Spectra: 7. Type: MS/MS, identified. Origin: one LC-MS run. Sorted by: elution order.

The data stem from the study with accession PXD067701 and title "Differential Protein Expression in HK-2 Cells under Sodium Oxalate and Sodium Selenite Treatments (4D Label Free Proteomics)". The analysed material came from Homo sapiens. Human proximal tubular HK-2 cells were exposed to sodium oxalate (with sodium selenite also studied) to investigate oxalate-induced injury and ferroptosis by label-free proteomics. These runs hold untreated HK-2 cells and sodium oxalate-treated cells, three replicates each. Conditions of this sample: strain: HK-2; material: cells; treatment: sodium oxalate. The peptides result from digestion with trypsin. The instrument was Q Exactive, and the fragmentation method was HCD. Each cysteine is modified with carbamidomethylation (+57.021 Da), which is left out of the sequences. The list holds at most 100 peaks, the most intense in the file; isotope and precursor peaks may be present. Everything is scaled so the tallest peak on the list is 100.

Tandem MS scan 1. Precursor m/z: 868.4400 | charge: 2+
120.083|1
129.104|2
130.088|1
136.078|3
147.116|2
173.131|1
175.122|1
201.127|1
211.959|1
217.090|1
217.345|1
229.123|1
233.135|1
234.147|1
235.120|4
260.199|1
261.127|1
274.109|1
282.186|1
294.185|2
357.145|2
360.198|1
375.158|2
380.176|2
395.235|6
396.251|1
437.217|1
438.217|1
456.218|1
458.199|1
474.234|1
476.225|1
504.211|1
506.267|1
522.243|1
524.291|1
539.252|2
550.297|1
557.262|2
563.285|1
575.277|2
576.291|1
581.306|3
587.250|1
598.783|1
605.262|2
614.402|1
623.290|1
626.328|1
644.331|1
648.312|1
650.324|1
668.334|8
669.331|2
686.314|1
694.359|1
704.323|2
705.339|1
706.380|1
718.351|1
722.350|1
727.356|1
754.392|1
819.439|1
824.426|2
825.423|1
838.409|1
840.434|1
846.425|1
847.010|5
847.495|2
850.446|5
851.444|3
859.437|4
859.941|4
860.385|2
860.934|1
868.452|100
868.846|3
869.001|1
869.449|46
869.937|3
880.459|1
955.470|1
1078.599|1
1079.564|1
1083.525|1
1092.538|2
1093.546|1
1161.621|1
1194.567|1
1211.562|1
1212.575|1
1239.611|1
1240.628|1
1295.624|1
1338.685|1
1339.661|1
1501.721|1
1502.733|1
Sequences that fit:
1. HPYVFPDGNANTYIK [90%]
Explained intensity: 11%
Bond coverage: 7 of 14
Order not shown by the fragments: H1-P2, P6-D7, G8-Y13
Identified fragments:
precursor-H2O^2 13C	859.94
b2	235.12
precursor-H2O^2	859.44
immonium Y	136.08
y1	147.12
y10	1092.54
y1-H2O	129.10
b3-H2O	380.18
y11	1239.61
y10 13C	1093.55
y13	1501.72
y1-NH3	130.09
y12	1338.69
y8	880.46
y13 13C	1502.73
immonium F	120.08
y2	260.20
b7-H2O	838.41
b5	644.33

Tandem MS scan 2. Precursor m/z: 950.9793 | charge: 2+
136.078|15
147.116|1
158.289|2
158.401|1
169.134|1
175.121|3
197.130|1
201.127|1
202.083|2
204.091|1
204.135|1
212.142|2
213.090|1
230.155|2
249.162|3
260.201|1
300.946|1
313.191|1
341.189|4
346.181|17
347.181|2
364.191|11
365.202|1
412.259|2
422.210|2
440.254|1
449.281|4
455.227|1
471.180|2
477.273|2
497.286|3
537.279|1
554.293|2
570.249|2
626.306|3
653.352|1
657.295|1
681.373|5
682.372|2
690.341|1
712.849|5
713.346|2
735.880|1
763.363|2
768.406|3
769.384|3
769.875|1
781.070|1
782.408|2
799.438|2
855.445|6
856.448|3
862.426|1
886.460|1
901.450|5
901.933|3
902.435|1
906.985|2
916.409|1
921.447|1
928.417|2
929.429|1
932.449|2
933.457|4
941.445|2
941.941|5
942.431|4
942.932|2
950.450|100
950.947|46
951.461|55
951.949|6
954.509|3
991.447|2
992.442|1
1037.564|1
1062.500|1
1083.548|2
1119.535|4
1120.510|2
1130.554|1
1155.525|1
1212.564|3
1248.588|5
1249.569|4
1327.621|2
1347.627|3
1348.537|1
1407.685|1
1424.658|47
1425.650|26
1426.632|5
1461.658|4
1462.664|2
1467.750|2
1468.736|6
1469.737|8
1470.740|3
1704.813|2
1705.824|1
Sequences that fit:
1. VPSGVNVEGAEVHGFSMGK [99%]
Explained intensity: 12%
Bond coverage: 15 of 18
Order not shown by the fragments: S3-G4, G14-F15, S16-M17
Identified fragments:
precursor-H2O^2	941.94
y18^2	901.45
y12	1248.59
y14	1461.66
y11	1119.54
b4	341.19
y6	626.31
y13	1347.63
y14 13C	1462.66
y7	763.36
b6	554.29
a5	412.26
y4	422.21
y9	991.45
y17	1704.81
b8	782.41
y9 13C	992.44
y10	1062.50
y17 13C	1705.82
y1	147.12
b2	197.13
y8	862.43
b5	440.25
a2	169.13
a4	313.19
b7	653.35
b6-NH3	537.28
y2	204.14
Likely interfering peptide: ISYIPDEEVSSPSPPQR/2 at m/z 950.97, with y1 175.12, b3 364.19, b4 477.27, y4 497.29, y6 681.37, y7 768.41, y9 954.51, y10 1083.55, y12 1327.62

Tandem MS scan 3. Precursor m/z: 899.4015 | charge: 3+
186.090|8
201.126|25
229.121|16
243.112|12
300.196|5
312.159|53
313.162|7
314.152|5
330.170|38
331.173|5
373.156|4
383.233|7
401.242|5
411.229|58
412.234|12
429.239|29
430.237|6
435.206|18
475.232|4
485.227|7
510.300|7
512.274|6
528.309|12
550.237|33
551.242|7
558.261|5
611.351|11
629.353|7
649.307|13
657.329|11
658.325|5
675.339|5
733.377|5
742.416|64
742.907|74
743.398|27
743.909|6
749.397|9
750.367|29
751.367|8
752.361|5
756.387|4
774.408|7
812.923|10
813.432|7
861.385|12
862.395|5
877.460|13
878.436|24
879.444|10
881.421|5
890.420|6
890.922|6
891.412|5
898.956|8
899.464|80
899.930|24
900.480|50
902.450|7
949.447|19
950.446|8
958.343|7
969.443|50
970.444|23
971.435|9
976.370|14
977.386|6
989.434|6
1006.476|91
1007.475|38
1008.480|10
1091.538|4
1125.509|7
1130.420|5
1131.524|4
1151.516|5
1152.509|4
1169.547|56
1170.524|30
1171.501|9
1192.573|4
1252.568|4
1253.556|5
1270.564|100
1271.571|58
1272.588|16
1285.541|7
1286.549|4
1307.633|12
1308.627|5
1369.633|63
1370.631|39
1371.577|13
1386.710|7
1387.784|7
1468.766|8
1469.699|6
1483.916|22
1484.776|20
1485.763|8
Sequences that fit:
1. NQYHDCSAPGPLACGVPYTCCIR [90%]
Explained intensity: 8%
Bond coverage: 7 of 22
Order not shown by the fragments: N1-Q2, Y3-A8, P9-G10, L12-A13, G15-V16, P17-R23
Identified fragments:
y7	969.44
y7 13C	970.44
b8	976.37
b2	243.11
y7^2	485.23
b8-H2O	958.34
y10	1285.54
y9	1125.51
y12	1469.70
b10	1130.42
y10 13C	1286.55

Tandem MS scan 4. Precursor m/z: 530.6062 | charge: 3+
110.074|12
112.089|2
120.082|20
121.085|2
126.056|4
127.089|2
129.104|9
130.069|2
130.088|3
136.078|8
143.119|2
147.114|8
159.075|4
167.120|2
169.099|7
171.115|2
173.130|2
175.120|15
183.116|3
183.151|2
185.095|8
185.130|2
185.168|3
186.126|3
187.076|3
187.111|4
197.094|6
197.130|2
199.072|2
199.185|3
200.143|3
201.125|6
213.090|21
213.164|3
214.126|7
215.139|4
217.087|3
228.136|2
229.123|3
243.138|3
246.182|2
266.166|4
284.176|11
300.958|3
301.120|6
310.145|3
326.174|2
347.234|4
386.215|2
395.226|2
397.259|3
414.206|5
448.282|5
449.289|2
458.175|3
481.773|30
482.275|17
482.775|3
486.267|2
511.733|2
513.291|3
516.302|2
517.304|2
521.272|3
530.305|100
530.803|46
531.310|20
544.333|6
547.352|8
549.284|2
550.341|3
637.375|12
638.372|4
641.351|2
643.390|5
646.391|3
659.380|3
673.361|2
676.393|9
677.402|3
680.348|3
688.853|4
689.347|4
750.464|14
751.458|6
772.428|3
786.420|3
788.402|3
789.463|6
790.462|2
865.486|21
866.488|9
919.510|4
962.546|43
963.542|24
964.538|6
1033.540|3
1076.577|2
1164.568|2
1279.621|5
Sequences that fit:
1. VNPDMNFEVFIHK [99%]
Explained intensity: 15%
Bond coverage: 11 of 12
Order not shown by the fragments: V1-N2
Identified fragments:
immonium F	120.08
immonium H	110.07
y2	284.18
y1-H2O	129.10
y1	147.11
y4	544.33
b2-NH3	197.09
y5	643.39
y10	1279.62
y11^2	688.85
y7	919.51
y3	397.26
y8	1033.54
a2	186.13
y1-NH3	130.09
y6	772.43
y9	1164.57
immonium F 13C	121.09

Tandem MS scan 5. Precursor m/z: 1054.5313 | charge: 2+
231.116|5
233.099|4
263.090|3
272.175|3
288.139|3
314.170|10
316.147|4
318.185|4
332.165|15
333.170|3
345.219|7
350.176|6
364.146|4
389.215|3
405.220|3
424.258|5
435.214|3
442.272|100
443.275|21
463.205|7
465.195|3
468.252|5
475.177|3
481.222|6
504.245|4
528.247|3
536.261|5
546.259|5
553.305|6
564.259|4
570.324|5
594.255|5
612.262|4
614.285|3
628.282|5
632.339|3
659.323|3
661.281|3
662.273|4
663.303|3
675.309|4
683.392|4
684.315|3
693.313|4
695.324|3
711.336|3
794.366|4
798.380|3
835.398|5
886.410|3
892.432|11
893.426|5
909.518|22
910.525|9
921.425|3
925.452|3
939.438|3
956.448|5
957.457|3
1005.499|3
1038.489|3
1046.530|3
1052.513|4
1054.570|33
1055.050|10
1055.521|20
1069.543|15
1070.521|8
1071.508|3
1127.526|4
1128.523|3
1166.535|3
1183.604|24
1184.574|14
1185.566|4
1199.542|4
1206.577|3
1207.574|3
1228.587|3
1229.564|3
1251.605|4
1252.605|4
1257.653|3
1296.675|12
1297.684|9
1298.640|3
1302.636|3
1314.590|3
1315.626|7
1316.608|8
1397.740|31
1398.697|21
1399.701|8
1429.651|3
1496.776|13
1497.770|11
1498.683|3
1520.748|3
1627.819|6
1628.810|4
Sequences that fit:
1. FTTMMVTLNCPELQPPTK [99%]
Explained intensity: 54%
Bond coverage: 11 of 17
Order not shown by the fragments: F1-T3, P11-L13, P16-K18
Identified fragments:
y4	442.27
y12	1397.74
y10	1183.60
y8	909.52
y4 13C	443.28
b3-H2O	332.17
y9	1069.54
y13	1496.78
y11	1296.68
y13 13C	1497.77
y11 13C	1297.68
y8 13C	910.53
y3	345.22
b4-H2O	463.21
y14	1627.82
b3	350.18
b4	481.22
y5-NH3	553.31
y4-H2O	424.26
internal PELQ	468.25
b5-H2O	594.26
y5	570.32
b2-H2O	231.12
b6-H2O	693.31
b10	1199.54
b7-H2O	794.37
b5	612.26
y14 13C	1628.81
internal TM	233.10
y9-NH3	1052.51
b6	711.34
b3-H2O 13C	333.17
y10-NH3	1166.54
internal MM	263.09
b8	925.45

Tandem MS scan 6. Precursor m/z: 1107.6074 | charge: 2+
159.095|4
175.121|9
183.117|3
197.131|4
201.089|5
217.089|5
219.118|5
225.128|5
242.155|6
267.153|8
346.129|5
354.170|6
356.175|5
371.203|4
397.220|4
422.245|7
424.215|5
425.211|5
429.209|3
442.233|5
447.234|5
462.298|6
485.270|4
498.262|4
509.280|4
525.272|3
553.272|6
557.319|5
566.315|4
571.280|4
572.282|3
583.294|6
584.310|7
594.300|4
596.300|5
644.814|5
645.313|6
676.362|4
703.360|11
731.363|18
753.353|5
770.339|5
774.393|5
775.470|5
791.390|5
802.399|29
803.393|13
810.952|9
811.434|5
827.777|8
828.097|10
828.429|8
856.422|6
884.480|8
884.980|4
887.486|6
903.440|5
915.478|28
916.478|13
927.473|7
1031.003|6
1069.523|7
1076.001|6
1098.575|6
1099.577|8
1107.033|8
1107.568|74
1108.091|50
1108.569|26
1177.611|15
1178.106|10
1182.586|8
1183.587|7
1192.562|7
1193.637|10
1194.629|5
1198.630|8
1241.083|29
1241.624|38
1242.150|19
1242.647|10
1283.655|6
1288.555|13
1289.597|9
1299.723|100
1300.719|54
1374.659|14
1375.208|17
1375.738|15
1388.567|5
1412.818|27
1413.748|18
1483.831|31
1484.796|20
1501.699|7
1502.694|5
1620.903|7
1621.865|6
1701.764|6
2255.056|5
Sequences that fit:
1. AFLDFHALPYQVVEVNPVR [90%]
Explained intensity: 36%
Bond coverage: 7 of 18
Order not shown by the fragments: A1-F2, L3-D4, P9-V18
Identified fragments:
y11	1299.72
y11 13C	1300.72
y13	1483.83
b7	802.40
b8	915.48
y12	1412.82
b13-NH3	1484.80
b6	731.36
b8 13C	916.48
a6	703.36
y14^2	810.95
y1	175.12
y15^2	884.48
y14	1620.90
precursor-H2O^2	1098.58
a8	887.49
internal FHA	356.18
b4	447.23
b2	219.12
internal VEVN	442.23
y15^2 13C	884.98
b5	594.30
b4-H2O	429.21

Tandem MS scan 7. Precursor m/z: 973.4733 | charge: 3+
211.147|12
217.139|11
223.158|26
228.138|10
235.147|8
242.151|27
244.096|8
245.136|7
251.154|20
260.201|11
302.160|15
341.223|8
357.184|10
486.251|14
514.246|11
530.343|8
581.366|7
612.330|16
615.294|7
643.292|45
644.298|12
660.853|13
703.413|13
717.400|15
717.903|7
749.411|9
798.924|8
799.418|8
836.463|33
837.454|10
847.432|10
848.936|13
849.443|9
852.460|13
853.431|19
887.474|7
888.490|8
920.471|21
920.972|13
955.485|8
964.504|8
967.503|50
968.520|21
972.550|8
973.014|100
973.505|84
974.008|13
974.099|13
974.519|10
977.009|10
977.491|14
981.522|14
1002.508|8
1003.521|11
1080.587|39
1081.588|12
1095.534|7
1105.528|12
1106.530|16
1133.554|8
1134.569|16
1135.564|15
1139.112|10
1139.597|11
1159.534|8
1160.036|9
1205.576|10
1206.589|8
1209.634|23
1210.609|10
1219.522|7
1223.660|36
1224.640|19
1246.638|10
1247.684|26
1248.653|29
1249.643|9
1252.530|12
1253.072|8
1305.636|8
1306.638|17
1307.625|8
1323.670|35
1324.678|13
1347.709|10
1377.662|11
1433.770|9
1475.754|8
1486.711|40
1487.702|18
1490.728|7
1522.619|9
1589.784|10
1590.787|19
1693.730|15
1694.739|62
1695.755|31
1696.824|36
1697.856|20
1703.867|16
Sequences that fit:
1. MLGLWENLNVIITSDHGMTQCSQDR [90%]
Explained intensity: 5%
Bond coverage: 5 of 24
Order not shown by the fragments: M1-L2, L4-W5, E6-I12, T13-D15, H16-R25
Identified fragments:
b23-NH3^2	1306.64
b3	302.16
a2	217.14
y13	1522.62
y20^2 13C	1160.04
y20^2	1159.53
b2	245.14
y10	1219.52